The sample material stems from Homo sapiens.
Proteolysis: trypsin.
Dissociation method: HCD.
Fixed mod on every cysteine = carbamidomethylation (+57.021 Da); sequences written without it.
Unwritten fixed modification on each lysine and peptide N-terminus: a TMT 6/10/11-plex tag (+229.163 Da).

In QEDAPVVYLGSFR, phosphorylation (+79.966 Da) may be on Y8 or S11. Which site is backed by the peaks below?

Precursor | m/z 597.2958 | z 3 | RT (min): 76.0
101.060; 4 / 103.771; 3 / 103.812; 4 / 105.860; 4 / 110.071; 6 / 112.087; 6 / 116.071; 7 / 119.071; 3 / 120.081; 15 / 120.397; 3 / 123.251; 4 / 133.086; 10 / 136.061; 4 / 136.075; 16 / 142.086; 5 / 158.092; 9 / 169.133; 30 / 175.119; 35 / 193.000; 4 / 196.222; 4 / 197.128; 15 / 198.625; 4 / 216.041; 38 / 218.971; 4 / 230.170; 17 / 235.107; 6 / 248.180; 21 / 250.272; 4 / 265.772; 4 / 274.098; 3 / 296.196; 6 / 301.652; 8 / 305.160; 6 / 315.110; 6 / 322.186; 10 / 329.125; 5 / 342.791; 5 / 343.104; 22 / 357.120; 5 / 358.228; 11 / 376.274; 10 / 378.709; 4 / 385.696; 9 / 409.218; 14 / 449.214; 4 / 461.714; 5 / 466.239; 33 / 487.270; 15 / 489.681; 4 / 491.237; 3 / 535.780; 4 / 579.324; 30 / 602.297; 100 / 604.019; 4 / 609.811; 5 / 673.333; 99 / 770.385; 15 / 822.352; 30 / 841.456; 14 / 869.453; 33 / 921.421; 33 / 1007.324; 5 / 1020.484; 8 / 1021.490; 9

y3 at 409.218, y4 at 466.239 and y5 at 579.324 will fit Y8 but will not fit S11. Position of the modification: Y8. Written out: QEDAPVVY[+79.9663]LGSFR.

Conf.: 99%
Fragment annotation: 112.087 is immonium R-NH3, 120.081 is immonium F, 136.075 is immonium Y, 158.092 is y1-NH3, 169.133 is PV-CO internal, 175.119 is y1, 197.128 is PV internal, 216.041 is immonium Y(ph), 230.170 is whole tag, 235.107 is SF internal, 296.196 is PVV internal, 305.160 is y2-NH3, 315.110 is VY[+79.9663]-CO internal, 322.186 is y2, 329.125 is Y[+79.9663]L-CO internal, 343.104 is VY[+79.9663] internal, 357.120 is Y[+79.9663]L internal, 358.228 is b1, 409.218 is y3, 449.214 is y4-NH3, 466.239 is y4, 487.270 is b2, 579.324 is y5, 602.297 is b3, 673.333 is b4, 770.385 is b5, 822.352 is y6, 841.456 is a6, 869.453 is b6, 921.421 is y7, 1020.484 is y8, 1021.490 is y8 13C